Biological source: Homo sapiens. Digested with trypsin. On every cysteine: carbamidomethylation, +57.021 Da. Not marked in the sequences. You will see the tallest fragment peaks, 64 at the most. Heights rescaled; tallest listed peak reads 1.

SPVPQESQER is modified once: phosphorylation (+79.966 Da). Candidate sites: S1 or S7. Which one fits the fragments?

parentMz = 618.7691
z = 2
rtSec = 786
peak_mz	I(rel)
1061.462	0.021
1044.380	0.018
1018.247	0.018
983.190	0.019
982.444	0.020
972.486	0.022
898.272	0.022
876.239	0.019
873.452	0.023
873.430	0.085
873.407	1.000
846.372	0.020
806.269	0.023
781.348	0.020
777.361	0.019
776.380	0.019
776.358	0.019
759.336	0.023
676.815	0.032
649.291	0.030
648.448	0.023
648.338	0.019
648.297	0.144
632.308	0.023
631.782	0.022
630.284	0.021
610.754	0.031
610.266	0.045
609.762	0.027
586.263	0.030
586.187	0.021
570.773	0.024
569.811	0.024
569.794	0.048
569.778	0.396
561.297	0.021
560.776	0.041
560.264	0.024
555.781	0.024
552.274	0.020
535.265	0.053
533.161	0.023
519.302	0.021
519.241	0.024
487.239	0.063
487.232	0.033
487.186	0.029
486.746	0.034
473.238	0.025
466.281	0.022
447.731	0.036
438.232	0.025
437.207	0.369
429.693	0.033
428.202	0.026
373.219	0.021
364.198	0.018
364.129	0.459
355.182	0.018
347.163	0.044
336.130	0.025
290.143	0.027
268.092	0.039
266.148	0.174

The ion evidence from b3+ at 364.129, y7++ at 437.207 and y7+ at 873.407 matches a modified S1 and not a modification on S7. So it is S1: S(+79.97)PVPQESQER.

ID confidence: 0.99
Assignments: [(648.297, "y5+"), (776.358, "y6+"), (873.407, "y7+"), (437.207, "y7++"), (972.486, "y8+"), (486.746, "y8++"), (535.265, "y9++"), (364.129, "b3+"), (630.284, "y5-H2O+"), (759.336, "y6-NH3+"), (428.202, "y7-H2O++"), (266.148, "b3-H3PO4+"), (336.130, "a3+"), (569.778, "parent-H3PO4++"), (609.762, "parent-H2O++")]